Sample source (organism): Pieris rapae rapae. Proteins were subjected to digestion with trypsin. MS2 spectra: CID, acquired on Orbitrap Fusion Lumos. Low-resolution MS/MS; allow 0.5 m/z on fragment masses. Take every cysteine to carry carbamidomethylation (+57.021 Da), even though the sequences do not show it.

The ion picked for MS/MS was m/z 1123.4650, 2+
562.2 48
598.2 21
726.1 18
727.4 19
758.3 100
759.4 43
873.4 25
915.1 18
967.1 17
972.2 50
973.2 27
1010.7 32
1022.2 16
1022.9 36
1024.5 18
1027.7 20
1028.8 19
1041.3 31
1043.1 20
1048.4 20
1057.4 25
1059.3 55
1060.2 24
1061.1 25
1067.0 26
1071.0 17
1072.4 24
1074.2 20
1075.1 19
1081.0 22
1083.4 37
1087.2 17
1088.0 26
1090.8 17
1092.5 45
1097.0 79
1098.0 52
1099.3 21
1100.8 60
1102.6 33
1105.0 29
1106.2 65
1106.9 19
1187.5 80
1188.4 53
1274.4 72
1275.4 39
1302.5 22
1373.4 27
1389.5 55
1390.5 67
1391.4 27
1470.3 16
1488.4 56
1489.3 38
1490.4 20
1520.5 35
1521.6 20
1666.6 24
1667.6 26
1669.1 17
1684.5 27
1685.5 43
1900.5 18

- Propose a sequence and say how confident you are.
  AMTDCFMDSGPCDPVSQSLK (confidence 0.99)

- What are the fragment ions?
  758.3 = y7 | 1187.5 = y11 | 1274.4 = y12 | 1488.4 = b13 | 1389.5 = y13 | 1059.3 = b9 | 1188.4 = y11+i | 972.2 = b8 | 562.2 = y5 | 759.4 = y7+i | 1275.4 = y12+i | 1489.3 = b13+i | 1520.5 = y14 | 1041.3 = b9-18 | 973.2 = b8+i | 1684.5 = b15 | 1373.4 = b12 | 1088.0 = y19^2 | 1667.6 = y15 | 873.4 = y8 | 1060.2 = b9+i | 1521.6 = y14+i | 726.1 = b6 | 1470.3 = b13-18 | 1022.2 = y18^2

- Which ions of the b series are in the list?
  b6, b8, b9, b12, b13 and b15.